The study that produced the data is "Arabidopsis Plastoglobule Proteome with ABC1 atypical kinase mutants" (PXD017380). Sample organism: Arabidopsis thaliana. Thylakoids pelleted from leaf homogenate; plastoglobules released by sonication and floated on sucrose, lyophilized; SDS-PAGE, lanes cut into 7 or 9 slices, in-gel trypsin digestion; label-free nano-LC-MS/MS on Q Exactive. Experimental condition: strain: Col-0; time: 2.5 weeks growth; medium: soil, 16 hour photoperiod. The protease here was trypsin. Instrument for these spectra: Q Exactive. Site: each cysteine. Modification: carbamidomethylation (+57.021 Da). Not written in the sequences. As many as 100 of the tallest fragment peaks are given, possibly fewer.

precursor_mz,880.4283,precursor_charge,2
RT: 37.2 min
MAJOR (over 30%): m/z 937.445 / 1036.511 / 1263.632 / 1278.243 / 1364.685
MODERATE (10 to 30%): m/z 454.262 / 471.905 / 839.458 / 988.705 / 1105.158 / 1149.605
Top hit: TFM[+15.9949]TNLVSW[+31.9898]EAVSAR 35% / other 65%
Observed mass: 1758.842 Da
Marked peaks: y8 = 937.45, y9 = 1036.51, y10 = 1149.61, y11 = 1263.63, y12 = 1364.69